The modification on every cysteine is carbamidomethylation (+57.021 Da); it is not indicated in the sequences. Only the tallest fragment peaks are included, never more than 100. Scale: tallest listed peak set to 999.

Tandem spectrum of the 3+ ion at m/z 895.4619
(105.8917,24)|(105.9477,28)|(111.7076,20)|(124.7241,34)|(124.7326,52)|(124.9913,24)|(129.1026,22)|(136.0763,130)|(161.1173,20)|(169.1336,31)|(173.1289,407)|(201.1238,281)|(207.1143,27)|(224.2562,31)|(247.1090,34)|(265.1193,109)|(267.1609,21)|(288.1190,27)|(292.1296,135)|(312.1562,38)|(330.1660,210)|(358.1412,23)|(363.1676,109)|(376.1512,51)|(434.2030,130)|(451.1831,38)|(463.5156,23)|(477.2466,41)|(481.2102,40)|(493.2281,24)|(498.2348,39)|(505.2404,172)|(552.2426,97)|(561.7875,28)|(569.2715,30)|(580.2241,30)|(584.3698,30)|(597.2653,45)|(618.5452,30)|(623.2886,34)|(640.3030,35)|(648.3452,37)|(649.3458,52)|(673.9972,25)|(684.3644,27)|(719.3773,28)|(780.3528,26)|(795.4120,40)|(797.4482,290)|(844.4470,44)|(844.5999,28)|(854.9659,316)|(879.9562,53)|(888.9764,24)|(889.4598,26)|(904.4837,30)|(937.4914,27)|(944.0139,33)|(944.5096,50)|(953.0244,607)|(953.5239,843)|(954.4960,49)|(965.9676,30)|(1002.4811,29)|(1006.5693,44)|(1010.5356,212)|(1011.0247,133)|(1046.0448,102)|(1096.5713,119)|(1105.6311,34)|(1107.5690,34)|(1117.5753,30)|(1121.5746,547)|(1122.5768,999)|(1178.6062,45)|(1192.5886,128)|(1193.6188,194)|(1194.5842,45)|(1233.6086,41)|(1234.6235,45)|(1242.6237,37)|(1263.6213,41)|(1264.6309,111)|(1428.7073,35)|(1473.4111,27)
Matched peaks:
m/z 584.3698: y6
m/z 1006.5693: y9
m/z 1105.6311: y10
m/z 797.4482: y15²⁺
m/z 854.9659: y16²⁺
m/z 904.4837: y17²⁺
m/z 953.0244: y18²⁺
m/z 1010.5356: y19²⁺
m/z 1046.0448: y20²⁺
m/z 1096.5713: y21²⁺
m/z 1242.6237: y23²⁺
m/z 201.1238: b2
m/z 330.1660: b3
m/z 493.2281: b4
m/z 780.3528: b7
m/z 129.1026: y1-H2O
m/z 944.0139: y18-H2O²⁺
m/z 944.5096: y18-NH3²⁺
m/z 1233.6086: y23-H2O²⁺
m/z 312.1562: b3-H2O
m/z 173.1289: a2
m/z 889.4598: prec-H2O³⁺
m/z 288.1190: internal TAD
m/z 451.1831: internal YTAD
m/z 136.0763: imm(Y)
m/z 953.5239: y18²⁺ isotope
Best candidate: TVEYTADPVN[+0.9840]GFNAVVHREPAVVAK
Confidence in the match: confident, 98%
Calculated mass: 2683.3606 Da; Precursor mass error: +1.2 ppm; Intensity explained: 47%; Backbone bonds with an ion: 12 of 24; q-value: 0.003; Precursor neutral mass: 2683.364 Da; Stretches of unproven order: T1-V2, G11-V15, H17-E19, P20-K25

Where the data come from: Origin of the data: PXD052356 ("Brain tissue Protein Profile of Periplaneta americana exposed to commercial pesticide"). Sample species: Periplaneta americana. Proteome of brain tissue from American cockroaches killed by exposure to a commercial pesticide (Laxman Rekha) was profiled to identify proteins expressed under pesticide stress. A single pooled brain lysate from treated insects was analysed. Conditions of this sample: material: brain tissue; treatment: commercial pesticide (Laxman Rekha). Protein digestion was performed with trypsin. Instrument: Q Exactive; fragmentation: HCD.